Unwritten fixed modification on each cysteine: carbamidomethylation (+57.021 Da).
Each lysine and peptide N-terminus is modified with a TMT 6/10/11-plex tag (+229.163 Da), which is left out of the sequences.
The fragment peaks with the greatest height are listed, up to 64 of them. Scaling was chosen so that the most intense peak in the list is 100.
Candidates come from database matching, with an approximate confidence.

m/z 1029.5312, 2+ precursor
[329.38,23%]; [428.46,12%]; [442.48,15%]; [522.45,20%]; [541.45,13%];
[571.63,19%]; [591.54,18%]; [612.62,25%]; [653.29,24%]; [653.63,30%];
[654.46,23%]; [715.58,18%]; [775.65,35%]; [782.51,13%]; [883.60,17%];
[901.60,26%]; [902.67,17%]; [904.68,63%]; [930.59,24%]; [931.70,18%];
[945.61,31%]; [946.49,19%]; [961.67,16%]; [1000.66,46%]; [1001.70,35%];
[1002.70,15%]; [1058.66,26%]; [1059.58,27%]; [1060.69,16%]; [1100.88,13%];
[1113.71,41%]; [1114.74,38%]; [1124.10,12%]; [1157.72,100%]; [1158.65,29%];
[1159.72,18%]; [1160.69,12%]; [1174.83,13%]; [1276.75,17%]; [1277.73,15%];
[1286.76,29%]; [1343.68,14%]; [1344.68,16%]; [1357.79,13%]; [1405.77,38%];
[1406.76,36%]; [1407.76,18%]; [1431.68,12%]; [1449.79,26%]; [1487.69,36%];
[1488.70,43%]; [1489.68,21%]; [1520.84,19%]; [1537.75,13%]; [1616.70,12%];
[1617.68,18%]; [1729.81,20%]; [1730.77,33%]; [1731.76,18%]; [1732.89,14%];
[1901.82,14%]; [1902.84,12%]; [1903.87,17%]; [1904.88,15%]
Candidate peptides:
1. VLEGSWVIYEMPSYR (50%)
2. VLEGSWVLYEMPSYR (50%)
Observed mass: 2057.048 Da
Assignments (first sequence): 329.38 b1, 442.48 b2, 522.45 y4, 571.63 b3, 653.63 y5, 715.58 b5, 782.51 y6, 883.60 b6-H2O, 901.60 b6, 902.67 b6 isotope, 945.61 y7, 946.49 y7 isotope, 1000.66 b7, 1001.70 b7 isotope, 1058.66 y8, 1113.71 b8, 1157.72 y9, 1158.65 y9 isotope, 1276.75 b9, 1277.73 b9 isotope, 1343.68 y10, 1405.77 b10, 1406.76 b10 isotope, 1487.69 y12, 1616.70 y13, 1729.81 y14

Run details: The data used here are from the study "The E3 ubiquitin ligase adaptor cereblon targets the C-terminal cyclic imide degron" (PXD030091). Species in the dataset: Homo sapiens and Bos taurus. The sample: material: eye lens; extract: tryptic peptides, high-pH reversed-phase fraction; fraction: 4. The proteins underwent trypsin digestion. How were the spectra acquired? On Orbitrap Fusion Lumos, using CID. Low-resolution MS/MS; allow 0.5 m/z on fragment masses.